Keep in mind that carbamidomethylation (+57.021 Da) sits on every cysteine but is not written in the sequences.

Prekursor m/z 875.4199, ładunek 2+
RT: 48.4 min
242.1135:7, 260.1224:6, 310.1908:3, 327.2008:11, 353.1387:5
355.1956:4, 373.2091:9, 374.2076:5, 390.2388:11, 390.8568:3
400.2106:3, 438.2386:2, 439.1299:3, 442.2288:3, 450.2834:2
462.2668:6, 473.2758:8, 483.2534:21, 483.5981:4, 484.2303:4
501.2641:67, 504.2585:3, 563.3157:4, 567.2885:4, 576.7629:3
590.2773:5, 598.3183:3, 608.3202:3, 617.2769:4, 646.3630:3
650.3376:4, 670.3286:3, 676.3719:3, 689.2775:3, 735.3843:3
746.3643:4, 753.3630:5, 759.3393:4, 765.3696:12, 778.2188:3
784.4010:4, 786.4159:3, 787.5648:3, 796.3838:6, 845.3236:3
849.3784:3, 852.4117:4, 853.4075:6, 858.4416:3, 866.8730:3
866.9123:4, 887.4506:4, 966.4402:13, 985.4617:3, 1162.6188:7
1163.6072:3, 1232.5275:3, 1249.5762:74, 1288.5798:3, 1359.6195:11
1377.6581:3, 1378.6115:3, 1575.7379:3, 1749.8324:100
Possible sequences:
  TGTLQPWNSDSTLSSR (secure, 99%)
Molecular formula: C73H116N22O28 | Monoisotopic mass: 1748.8329 Da | Precursor error: -4.4 ppm | Explained intensity: 70% | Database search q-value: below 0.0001 | From protein: Rac GTPase-activating protein 1 (RACGAP1, E1BJP2) | Taxon: Bos taurus | Measured neutral mass: 1748.825 Da
Assignments: 1749.8324 p; 1249.5762 y11; 501.2641 b5; 483.2534 b5-H2O; 966.4402 y9; 765.3696 y7; 1359.6195 y12-H2O; 373.2091 b4; 242.1135 b3-H2O; 796.3838 y14(2+); 462.2668 y4; 260.1224 b3; 355.1956 b4-H2O; 784.4010 b7; 866.9123 p-NH3(2+); 650.3376 y6; 563.3157 y5; 852.4117 y8; 985.4617 b9; 1288.5798 b12; 576.7629 y10(2+); 1575.7379 b15; 1377.6581 y12; 598.3183 b6

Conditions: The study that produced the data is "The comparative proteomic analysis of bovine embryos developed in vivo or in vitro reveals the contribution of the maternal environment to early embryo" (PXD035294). Sampled organism(s): Bos taurus. Sample details: material: pool of 4 embryos; time: 8-12 cell stage. Digestion enzyme: trypsin. Run on timsTOF.